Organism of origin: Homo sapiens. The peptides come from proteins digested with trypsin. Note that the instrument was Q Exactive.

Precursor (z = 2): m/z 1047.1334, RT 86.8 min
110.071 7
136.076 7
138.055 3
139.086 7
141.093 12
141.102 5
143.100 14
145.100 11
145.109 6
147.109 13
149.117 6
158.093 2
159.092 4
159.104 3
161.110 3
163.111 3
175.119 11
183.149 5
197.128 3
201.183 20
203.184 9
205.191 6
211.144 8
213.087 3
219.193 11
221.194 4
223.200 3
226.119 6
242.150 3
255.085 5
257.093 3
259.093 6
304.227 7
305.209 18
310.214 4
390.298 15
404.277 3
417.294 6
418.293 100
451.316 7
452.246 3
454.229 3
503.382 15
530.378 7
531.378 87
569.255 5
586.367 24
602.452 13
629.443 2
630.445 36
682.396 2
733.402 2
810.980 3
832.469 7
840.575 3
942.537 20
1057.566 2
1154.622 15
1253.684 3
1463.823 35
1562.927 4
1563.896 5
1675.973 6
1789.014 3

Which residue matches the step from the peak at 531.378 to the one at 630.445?
Subtraction gives 99.067, which matches the residue mass of valine (V) (99.068).

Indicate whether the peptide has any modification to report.
Yes (an iTRAQ 8-plex tag on the N-terminus).

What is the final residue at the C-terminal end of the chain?
The residue is arginine (R).

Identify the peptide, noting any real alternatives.
(+304.21)-LLVPLVPDLQDVAQLR
Reliability: 0.99

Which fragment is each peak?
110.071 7 ?
136.076 7 ?
138.055 3 ?
139.086 7 ?
141.093 12 ?
141.102 5 ?
143.100 14 ?
145.100 11 ?
145.109 6 ?
147.109 13 ?
149.117 6 ?
158.093 2 y1-17
159.092 4 ?
159.104 3 ?
161.110 3 ?
163.111 3 ?
175.119 11 y1
183.149 5 int. PL-28
197.128 3 int. VP
201.183 20 ?
203.184 9 ?
205.191 6 ?
211.144 8 int. PL
213.087 3 int. PD
219.193 11 ?
221.194 4 ?
223.200 3 ?
226.119 6 ?
242.150 3 int. LQ
255.085 5 ?
257.093 3 ?
259.093 6 ?
304.227 7 ?
305.209 18 ?
310.214 4 int. LVP
390.298 15 a1
404.277 3 ?
417.294 6 ?
418.293 100 b1
451.316 7 ?
452.246 3 ?
454.229 3 int. PDLQ
503.382 15 a2
530.378 7 ?
531.378 87 b2
569.255 5 int. PDLQD
586.367 24 y5
602.452 13 a3
629.443 2 ?
630.445 36 b3
682.396 2 ?
733.402 2 ?
810.980 3 ?
832.469 7 ?
840.575 3 b5
942.537 20 y8
1057.566 2 y9
1154.622 15 y10
1253.684 3 y11
1463.823 35 y13
1562.927 4 ?
1563.896 5 ?
1675.973 6 y15
1789.014 3 ?